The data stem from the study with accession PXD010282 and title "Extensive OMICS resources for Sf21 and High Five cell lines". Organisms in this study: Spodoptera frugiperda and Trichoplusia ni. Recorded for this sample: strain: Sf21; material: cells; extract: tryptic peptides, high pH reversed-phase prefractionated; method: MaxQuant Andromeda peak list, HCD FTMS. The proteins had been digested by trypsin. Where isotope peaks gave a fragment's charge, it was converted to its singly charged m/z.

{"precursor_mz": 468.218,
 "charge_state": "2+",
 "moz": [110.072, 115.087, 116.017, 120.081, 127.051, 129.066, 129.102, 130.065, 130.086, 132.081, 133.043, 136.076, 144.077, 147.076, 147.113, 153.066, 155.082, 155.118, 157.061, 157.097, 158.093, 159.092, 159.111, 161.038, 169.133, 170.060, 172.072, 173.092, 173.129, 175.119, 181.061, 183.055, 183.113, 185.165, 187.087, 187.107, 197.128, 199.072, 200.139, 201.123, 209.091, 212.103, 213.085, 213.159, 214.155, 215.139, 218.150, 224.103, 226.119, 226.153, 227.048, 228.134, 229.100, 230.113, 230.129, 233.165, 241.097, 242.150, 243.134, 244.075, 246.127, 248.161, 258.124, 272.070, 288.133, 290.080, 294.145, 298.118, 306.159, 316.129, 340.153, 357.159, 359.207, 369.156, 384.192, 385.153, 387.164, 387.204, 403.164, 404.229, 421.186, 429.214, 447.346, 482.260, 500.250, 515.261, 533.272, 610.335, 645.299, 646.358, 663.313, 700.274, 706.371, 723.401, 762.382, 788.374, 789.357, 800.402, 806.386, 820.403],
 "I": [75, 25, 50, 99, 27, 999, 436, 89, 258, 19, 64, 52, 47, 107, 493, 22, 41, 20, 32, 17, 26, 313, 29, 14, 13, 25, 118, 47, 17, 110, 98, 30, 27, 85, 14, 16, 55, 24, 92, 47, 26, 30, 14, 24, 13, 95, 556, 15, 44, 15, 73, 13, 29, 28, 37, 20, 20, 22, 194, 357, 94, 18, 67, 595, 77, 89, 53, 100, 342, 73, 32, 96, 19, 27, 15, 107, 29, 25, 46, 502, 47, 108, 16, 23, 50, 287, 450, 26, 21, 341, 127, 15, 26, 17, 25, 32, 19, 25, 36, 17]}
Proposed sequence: EC(cam)IEWAK, probability 99%
Modified residues: carbamidomethylation on C2
Theoretical neutral mass: 934.4219 Da
Matched intensity: 57%
Backbone bonds with an ion: 6 of 6
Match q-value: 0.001
Precursor neutral mass: 934.421 Da
Identified fragments:
m/z 129.10: y1-H2O
m/z 130.09: y1-NH3
m/z 133.04: immonium C(cam)
m/z 147.11: y1
m/z 159.09: immonium W
m/z 200.14: y2-H2O
m/z 201.12: y2-NH3
m/z 215.14: int. IE-CO
m/z 218.15: y2
m/z 230.13: int. WA-CO
m/z 243.13: int. IE
m/z 258.12: int. WA
m/z 272.07: b2-H2O
m/z 288.13: int. EW-CO
m/z 290.08: b2
m/z 298.12: int. EW-H2O
m/z 316.13: int. EW
m/z 369.16: int. EWA-H2O
m/z 385.15: b3-H2O
m/z 387.16: int. EWA
m/z 387.20: y3-NH3
m/z 403.16: b3
m/z 404.23: y3
m/z 429.21: int. IEW
m/z 500.25: int. IEWA
m/z 515.26: y4-H2O
m/z 533.27: y4
m/z 646.36: y5
m/z 700.27: b5-H2O
m/z 788.37: y6-H2O
m/z 789.36: y6-NH3
m/z 806.39: y6